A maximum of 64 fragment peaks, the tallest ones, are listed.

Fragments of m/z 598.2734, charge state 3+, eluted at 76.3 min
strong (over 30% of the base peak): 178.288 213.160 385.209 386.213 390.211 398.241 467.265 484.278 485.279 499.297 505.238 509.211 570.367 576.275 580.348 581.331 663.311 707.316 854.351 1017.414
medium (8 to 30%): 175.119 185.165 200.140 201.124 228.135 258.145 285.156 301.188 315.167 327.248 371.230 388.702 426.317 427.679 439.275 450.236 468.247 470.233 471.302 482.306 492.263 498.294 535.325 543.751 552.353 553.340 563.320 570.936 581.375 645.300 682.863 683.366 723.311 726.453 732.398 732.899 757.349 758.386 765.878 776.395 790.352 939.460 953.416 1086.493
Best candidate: QVSFNSIYM[+15.9949]MADSGAR
ID confidence: 98%
Runners-up: none in contention
PTMs: oxidation on M9; Molecular formula: C75H117N21O26S2; Theoretical neutral mass: 1791.7920 Da; Bonds covered: 10 of 15; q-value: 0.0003; Source protein: DNA-directed RNA polymerase subunit beta' (rpoC, P0A8T8); Position in protein: 716-731; Organism: Escherichia coli; Observed mass: 1791.798 Da; Order not shown by the fragments: Q1-V2, F4-N5, M10-A11, S13-A15
Peak identities: 175.119 (y1); 390.211 (y4); 505.238 (y5); 707.316 (y7); 854.351 (y8); 427.679 (y8++); 1017.414 (y9); 509.211 (y9++); 228.135 (b2); 315.167 (b3); 576.275 (b5); 663.311 (b6); 776.395 (b7); 939.460 (b8); 1086.493 (b9); 790.352 (y8-CH4SO); 953.416 (y9-CH4SO); 645.300 (b6-H2O); 758.386 (b7-H2O); 200.140 (a2)

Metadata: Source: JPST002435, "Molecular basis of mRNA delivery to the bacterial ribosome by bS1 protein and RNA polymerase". The analysed material came from Escherichia coli. Sample conditions: fraction: peptide SEC fraction 10. The protease used was trypsin. Acquired on Orbitrap Fusion Lumos with HCD.